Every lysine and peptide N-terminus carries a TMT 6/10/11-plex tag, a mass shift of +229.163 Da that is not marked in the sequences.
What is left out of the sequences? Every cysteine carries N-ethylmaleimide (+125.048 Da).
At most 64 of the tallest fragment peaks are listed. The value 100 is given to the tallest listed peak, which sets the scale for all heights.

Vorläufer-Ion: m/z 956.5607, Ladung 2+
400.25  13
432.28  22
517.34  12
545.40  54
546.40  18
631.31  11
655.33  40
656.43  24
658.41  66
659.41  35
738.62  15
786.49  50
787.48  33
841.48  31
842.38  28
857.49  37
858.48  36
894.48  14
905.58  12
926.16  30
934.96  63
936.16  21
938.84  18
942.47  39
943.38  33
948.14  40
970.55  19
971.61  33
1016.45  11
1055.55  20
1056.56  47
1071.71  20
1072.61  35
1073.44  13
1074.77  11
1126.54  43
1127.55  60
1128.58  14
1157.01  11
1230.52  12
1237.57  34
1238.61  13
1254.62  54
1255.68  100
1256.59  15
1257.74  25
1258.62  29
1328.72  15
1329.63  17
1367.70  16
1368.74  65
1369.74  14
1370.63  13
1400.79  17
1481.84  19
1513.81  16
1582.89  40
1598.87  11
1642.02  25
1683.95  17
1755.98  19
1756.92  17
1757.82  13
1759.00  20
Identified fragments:
mz,ion
400.25,y3
432.28,b2
517.34,a3
545.40,b3
546.40,b3 isotope
655.33,y6
658.41,b4
659.41,b4 isotope
786.49,b5
841.48,y8
857.49,b6
942.47,y9
970.55,b7
1055.55,y10
1071.71,b8
1126.54,y11
1254.62,y12
1257.74,b10
1328.72,b11
1367.70,y13
Match: TTLIQALTGEAALQPR
Confidence in the match: 0.99
Close rivals: none in contention
PTMs: only the fixed ones
Molecular formula: C81[13C]4H147N22[15N]O26
Theoretical neutral mass: 1911.0992 Da
Share of listed intensity explained: 36%
Protein match: Putative GTP-binding protein 6 (Gtpbp6, Q3U6U5)
Position in protein: 298-313
Taxon: Mus musculus
Residues whose order the peaks leave open: T1-T2, G9-E10, A12-L13, Q14-R16

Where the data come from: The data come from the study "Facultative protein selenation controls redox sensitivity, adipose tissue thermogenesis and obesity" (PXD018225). The sample material stems from Mus musculus. Protease for the digest: trypsin. Spectra from LTQ Orbitrap Velos, fragmentation method CID. Low-resolution MS/MS; allow 0.5 m/z on fragment masses.